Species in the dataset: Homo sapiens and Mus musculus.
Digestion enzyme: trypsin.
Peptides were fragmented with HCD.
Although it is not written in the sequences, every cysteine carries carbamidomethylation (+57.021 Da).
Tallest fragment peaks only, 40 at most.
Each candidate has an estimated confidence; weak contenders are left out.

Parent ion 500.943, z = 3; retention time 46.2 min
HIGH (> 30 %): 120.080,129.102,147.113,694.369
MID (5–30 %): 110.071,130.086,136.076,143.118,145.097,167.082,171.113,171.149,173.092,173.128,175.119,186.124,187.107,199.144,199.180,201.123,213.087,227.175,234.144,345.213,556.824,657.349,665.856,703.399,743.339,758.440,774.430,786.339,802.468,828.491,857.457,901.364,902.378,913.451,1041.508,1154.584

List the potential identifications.
* LGW(diox)VRPDLGQLSK, probability 0.90

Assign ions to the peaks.
694.369 (y12^2), 147.113 (y1), 129.102 (y1-H2O), 130.086 (y1-NH3), 234.144 (y2), 556.824 (y10^2), 665.856 (y11^2), 1154.584 (b10), 657.349 (y11-NH3^2), 171.113 (b2), 143.118 (a2)

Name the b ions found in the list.
b2 and b10.

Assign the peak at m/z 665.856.
The ion y11^2 accounts for m/z 665.856: the last 11 residues (WVRPDLGQLSK), charge 2+.

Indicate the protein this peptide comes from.
NADH dehydrogenase [ubiquinone] 1 alpha subcomplex subunit 8 (Ndufa8, Q9DCJ5, Mus musculus), residues 115 to 127.

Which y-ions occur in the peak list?
y1, y2, y10, y11 and y12.